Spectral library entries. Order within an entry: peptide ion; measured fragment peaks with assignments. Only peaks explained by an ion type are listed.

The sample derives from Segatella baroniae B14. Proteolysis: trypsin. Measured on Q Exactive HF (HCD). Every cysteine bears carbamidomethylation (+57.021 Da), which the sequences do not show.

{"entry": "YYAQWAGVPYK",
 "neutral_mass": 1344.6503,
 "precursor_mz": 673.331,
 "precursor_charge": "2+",
 "Mz": [101.071, 129.102, 130.086, 136.075, 147.113, 159.092, 200.103, 207.113, 228.135, 233.128, 235.107, 258.123, 261.122, 287.150, 292.165, 299.138, 310.176, 315.144, 327.133, 363.166, 386.180, 389.219, 398.171, 407.228, 414.214, 443.203, 457.215, 506.297, 526.234, 549.245, 563.318, 634.357, 712.305, 820.434, 931.468, 948.492, 1019.529, 1182.588],
 "relInt": [4, 5, 5, 100, 12, 3, 7, 3, 1, 13, 3, 3, 12, 1, 2, 84, 13, 7, 33, 5, 4, 5, 9, 97, 3, 2, 2, 5, 3, 1, 14, 19, 2, 22, 6, 6, 22, 3],
 "ann": ["imm Q", "y1-H2O", "y1-NH3", "imm Y", "y1", "imm W", "AQ internal", "YA-CO internal", "AGV internal", "PY-CO internal", "YA internal", "WA internal", "PY internal", "QW-CO internal", "y2-H2O", "a2", "y2", "QW internal", "b2", "YAQ internal", "AQW internal", "y3-H2O", "b3", "y3", "WAGV internal", "QWAG internal", "AQWA internal", "y4", "b4", "YAQW internal", "y5", "y6", "b5", "y7", "y8-NH3", "y8", "y9", "y10"]}
Conf.: very strong

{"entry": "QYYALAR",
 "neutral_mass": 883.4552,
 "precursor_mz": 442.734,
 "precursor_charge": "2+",
 "Mz": [84.045, 86.097, 101.071, 112.087, 136.076, 158.092, 175.119, 185.129, 207.113, 229.130, 235.108, 246.155, 264.134, 274.118, 292.129, 297.173, 342.214, 348.191, 359.240, 413.255, 430.277, 433.729, 437.181, 438.165, 508.218, 576.316, 593.341, 621.302, 756.403],
 "relInt": [10, 34, 7, 2, 100, 5, 27, 3, 6, 7, 6, 19, 15, 16, 2, 2, 4, 3, 29, 2, 51, 40, 3, 8, 4, 2, 56, 2, 5],
 "ann": ["imm Q-NH3", "imm L/I", "a1", "imm R-NH3", "imm Y", "y1-NH3", "y1", "AL internal", "YA-CO internal", "y2-NH3", "YA internal", "y2", "a2", "b2-H2O", "b2", "y5++", "y3-NH3", "YAL internal", "y3", "y4-NH3", "y4", "precursor-H2O++", "b3-H2O", "b3-NH3", "b4-H2O", "y5-NH3", "y5", "b5-H2O", "y6"]}
Conf.: very strong

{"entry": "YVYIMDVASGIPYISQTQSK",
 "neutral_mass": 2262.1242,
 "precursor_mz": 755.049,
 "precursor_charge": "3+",
 "Mz": [235.144, 263.139, 374.207, 426.202, 463.251, 523.221, 526.274, 539.287, 574.285, 591.310, 678.341, 785.352, 791.425, 884.421, 954.488, 1033.526, 1051.541, 1081.507],
 "relInt": [19, 13, 6, 11, 12, 8, 25, 6, 4, 8, 43, 15, 39, 8, 23, 7, 100, 4],
 "ann": ["a2", "b2", "IPY internal", "b3", "y4", "YIMD internal", "y9++", "b4", "y5-NH3", "y5", "y6", "b6", "y7", "b7", "y8", "y9-H2O", "y9", "b10-H2O"]}
Conf.: very strong